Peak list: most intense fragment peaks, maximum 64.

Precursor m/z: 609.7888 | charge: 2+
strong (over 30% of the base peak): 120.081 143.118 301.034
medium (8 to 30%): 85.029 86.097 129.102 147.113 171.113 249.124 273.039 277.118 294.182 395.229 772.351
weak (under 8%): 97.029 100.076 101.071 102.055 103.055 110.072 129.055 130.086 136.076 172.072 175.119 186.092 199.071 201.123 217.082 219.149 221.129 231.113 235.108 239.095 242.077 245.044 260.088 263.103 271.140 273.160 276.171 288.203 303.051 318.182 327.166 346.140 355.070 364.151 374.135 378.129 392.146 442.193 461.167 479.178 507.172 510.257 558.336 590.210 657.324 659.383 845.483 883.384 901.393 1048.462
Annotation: 147.113: y1 | 294.182: y2 | 395.229: y3 | 510.257: y4 | 657.324: y5 | 772.351: y6 | 901.393: y7 | 1048.462: y8 | 171.113: b2 | 318.182: b3 | 129.102: y1-H2O | 130.086: y1-NH3 | 276.171: y2-H2O | 883.384: y7-H2O | 442.193: y7-H2O++ | 143.118: a2 | 199.071: int DT-H2O | 217.082: int DT | 221.129: int TF-CO | 231.113: int TF-H2O | 235.108: int DF-CO | 249.124: int TF | 263.103: int DF | 277.118: int FE | 346.140: int FDT-H2O | 364.151: int FDT | 374.135: int FED-H2O | 378.129: int DFD | 392.146: int FED | 479.178: int DFDT | 507.172: int EDFD | 102.055: imm E | 120.081: imm F
Putative peptide: AVFEDFDTFK
Conf.: 0.99
Alternatives: none
Monoisotopic mass: 1217.5605 Da
Matched intensity: 64%
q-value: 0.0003
Neutral mass: 1217.563 Da
Stretches of unproven order: A1-V2

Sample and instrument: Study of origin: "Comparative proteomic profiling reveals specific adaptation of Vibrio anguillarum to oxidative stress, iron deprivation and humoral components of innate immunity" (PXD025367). The sample was sourced from Vibrio anguillarum. Proteins were digested with trypsin. MS instrument: Q Exactive | fragmentation: HCD.